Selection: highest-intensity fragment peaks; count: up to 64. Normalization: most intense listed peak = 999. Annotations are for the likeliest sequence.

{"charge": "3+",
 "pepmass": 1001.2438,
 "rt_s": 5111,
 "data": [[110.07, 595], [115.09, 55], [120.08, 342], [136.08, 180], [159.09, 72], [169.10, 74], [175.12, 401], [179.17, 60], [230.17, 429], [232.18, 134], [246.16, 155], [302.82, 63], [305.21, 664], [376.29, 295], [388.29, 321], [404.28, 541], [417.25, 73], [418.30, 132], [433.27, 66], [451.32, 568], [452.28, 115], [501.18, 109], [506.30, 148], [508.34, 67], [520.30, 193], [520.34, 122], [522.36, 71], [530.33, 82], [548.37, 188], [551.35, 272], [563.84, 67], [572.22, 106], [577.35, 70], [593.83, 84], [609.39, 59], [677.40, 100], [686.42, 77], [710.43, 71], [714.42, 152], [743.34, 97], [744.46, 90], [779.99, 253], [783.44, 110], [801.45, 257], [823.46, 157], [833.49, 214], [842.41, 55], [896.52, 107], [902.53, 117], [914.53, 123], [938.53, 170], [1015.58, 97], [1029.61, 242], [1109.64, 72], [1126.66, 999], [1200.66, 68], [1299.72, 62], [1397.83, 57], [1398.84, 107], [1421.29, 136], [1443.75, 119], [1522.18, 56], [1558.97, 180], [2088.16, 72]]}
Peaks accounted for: 1126.66 y10 | 305.21 intact tag | 404.28 b1 | 175.12 y1 | 120.08 F immonium | 376.29 a1 | 551.35 b2 | 801.45 b4 | 779.99 y11++ | 1029.61 y9 | 833.49 y7 | 136.08 Y immonium | 1558.97 y11 | 938.53 b12++ | 714.42 b3 | 506.30 y9-H2O++ | 914.53 b5 | 1443.75 b11 | 783.44 b4-H2O | 896.52 b5-H2O | 677.40 y5 | 1015.58 b6 | 530.33 y4 | 686.42 a3 | 417.25 y3 | 1109.64 y10-NH3 | 1200.66 b8 | 563.84 y10++ | 1299.72 y21++
Call: (tmtpro)-VFYSITGQGADK(tmtpro)PPVGVFIIER, 99%
Modifications: a TMTpro tag on the N-terminus and a TMTpro tag on K12 | Elemental formula: C128[13C]14H223N29[15N]4O37 | Theoretical neutral mass: 3000.6934 Da | Share of listed intensity explained: 57% | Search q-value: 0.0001 | Neutral mass: 3000.710 Da | Order not fixed by the main ion series: G7-Q8, G9-D11, P14-V15, G16-V17, I20-E21

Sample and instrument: The biological source of the sample is Mus musculus. The sample: run type: fraction series; material: liver; fraction: 15. Protein cleavage by trypsin. Acquisition: HCD on Orbitrap Exploris 480.